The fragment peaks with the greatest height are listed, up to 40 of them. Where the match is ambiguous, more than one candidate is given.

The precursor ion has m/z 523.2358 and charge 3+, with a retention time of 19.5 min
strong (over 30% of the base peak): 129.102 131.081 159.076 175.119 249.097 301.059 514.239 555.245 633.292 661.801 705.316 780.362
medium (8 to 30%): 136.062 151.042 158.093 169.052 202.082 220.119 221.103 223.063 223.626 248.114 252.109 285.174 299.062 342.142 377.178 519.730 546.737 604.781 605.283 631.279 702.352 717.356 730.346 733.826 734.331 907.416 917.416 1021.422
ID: TGSGGVASSSESN[Deamidated]RDR (prob. 95%)
PTMs: deamidation on N13 | Elemental formula: C58H98N22O29 | Backbone bonds with an ion: 9 of 15 | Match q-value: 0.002 | Observed mass: 1566.686 Da
Peak assignments:
| m/z | ion |
|---|---|
| 131.081 | a(2) |
| 158.093 | y(1)-NH3 |
| 159.076 | b(2) |
| 175.119 | y(1) |
| 202.082 | internal GSG |
| 223.626 | y(3)(2+) |
| 342.142 | b(5)-H2O |
| 519.730 | y(9)(2+) |
| 546.737 | y(10)-NH3(2+) |
| 555.245 | y(10)(2+) |
| 604.781 | y(11)(2+) |
| 631.279 | y(5)-NH3 |
| 633.292 | y(12)(2+) |
| 661.801 | y(13)(2+) |
| 705.316 | y(14)(2+) |
| 733.826 | y(15)(2+) |
| 734.331 | y(15)(2+) M+1 |
| 1021.422 | y(9)-NH3 |

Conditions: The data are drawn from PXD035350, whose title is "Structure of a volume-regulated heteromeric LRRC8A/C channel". Species listed for the study: Homo sapiens and Mus musculus. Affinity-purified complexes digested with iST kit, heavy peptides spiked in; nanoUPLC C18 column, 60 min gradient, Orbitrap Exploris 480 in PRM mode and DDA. Digestion of the proteins employed trypsin. Spectrometer: Orbitrap Exploris 480.